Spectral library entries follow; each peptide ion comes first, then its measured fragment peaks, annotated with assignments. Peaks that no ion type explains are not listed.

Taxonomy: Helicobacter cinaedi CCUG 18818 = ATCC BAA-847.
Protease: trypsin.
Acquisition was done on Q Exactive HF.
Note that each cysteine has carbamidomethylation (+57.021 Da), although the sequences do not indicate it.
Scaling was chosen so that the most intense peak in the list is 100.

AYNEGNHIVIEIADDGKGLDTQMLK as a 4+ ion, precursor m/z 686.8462
  129.102 <27> "y1-H2O"
  130.087 <8> "y1-NH3"
  136.076 <100> "imm Y"
  147.113 <16> "y1"
  186.123 <9> "internal-GK"
  207.113 <79> "a2"
  215.139 <12> "internal-IE-CO"
  225.123 <14> "internal-IE-H2O"
  235.108 <18> "b2"
  243.133 <11> "internal-IE"
  260.197 <13> "y2"
  391.237 <9> "y3"
  545.800 <12> "y10++"
  620.350 <14> "y5"
  696.346 <15> "y13++"
  735.366 <12> "y6"
  752.887 <8> "y14++"
  753.391 <9> "y14++ 13C"
  817.406 <8> "y15++"
  899.405 <8> "b8"
  905.474 <37> "y8"
  923.489 <11> "y17++"
  998.474 <8> "b9"
  1090.586 <9> "y10"
  1391.690 <8> "y13"
Chance of being right: 99%

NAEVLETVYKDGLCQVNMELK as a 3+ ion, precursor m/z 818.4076
  102.055 <14> "imm E"
  129.102 <36> "y1-H2O"
  136.076 <12> "imm Y"
  147.113 <17> "y1"
  158.092 <46> "a2"
  169.061 <25> "b2-NH3"
  186.087 <100> "b2"
  201.123 <17> "internal-TV"
  229.118 <11> "internal-EV"
  243.134 <15> "internal-LE"
  260.197 <28> "y2"
  292.165 <15> "internal-YK"
  298.103 <15> "b3-NH3"
  315.130 <96> "b3"
  326.171 <14> "internal-LET-H2O"
  344.183 <12> "internal-LET"
  414.196 <22> "b4"
  520.280 <13> "y4"
  634.323 <24> "y5"
  717.857 <14> "y12++"
  733.389 <15> "y6"
  799.390 <17> "y13++"
  861.447 <11> "y7"
  899.445 <11> "y15++"
  963.974 <12> "y16++"
  1020.509 <16> "y17++"
  1021.490 <36> "y8"
  1134.566 <13> "y9"
  1191.582 <26> "y10"
  1306.615 <38> "y11"
  1434.703 <16> "y12"
  1597.775 <14> "y13"
Chance of being right: 99%

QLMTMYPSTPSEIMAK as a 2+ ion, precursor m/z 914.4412
  104.053 <10> "imm M"
  214.155 <33> "a2"
  215.085 <9> "internal-MT-H2O"
  218.150 <7> "y2"
  224.139 <11> "b2-H2O"
  233.095 <10> "internal-MT"
  242.150 <29> "b2"
  314.135 <9> "internal-PSE"
  349.191 <10> "y3"
  356.163 <12> "b3-NH3"
  373.190 <17> "b3"
  427.220 <11> "internal-PSEI"
  456.228 <13> "b4-H2O"
  457.212 <26> "b4-NH3"
  462.276 <10> "y4"
  474.241 <9> "b4"
  558.259 <8> "internal-PSEIM"
  587.266 <8> "b5-H2O"
  599.266 <9> "internal-PSTPSE"
  629.294 <7> "internal-PSEIMA"
  750.328 <9> "b6-H2O"
  775.402 <48> "y7"
  876.449 <10> "y8"
  963.486 <8> "y9"
  1060.535 <100> "y10"
  1223.600 <29> "y11"
  1354.638 <9> "y12"
  1455.687 <10> "y13"
Chance of being right: 99%